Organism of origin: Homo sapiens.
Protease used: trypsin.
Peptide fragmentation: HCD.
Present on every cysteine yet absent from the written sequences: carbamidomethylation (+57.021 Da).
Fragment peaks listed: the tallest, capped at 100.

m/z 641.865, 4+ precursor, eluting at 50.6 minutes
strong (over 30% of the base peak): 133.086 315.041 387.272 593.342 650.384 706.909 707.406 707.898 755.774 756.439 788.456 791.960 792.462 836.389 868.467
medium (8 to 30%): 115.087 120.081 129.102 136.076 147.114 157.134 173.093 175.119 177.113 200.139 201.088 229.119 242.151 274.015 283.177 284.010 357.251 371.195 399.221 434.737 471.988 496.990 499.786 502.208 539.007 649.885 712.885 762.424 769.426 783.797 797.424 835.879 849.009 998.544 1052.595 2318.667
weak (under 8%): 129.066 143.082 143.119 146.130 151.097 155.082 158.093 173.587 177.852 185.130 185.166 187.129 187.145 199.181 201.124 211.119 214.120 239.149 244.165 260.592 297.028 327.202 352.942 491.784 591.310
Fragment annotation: y1 at 175.119, y3 at 387.272, y11²⁺ at 593.342, y12²⁺ at 649.885, y13²⁺ at 706.909, y14²⁺ at 756.439, y15²⁺ at 791.960, y23³⁺ at 788.456, b2 at 201.088, b4 at 371.195, b8 at 797.424, b8²⁺ at 399.221, b9 at 868.467, b9²⁺ at 434.737, b11 at 1052.595, y1-NH3 at 158.093, a2 at 173.093, internal-VNI at 327.202, y12²⁺ iso1 at 650.384, y13²⁺ iso1 at 707.406, y15²⁺ iso1 at 792.462
Peptide candidates:
  AEVARAQAALAVNISAARGLQDVLR with an M+1 precursor (prob. 0.90)
Mods: none | Molecular formula: C109H191N37O34 | Monoisotopic mass: 2562.4354 Da | Intensity explained: 46% | Cleavages seen: 11 of 24 | Protein: T-complex protein 1 subunit zeta (CCT6A, P40227) | Taxon: Homo sapiens | Order taken from the database: A1-E2, V3-A4, R5-A8, S15-D22, V23-L24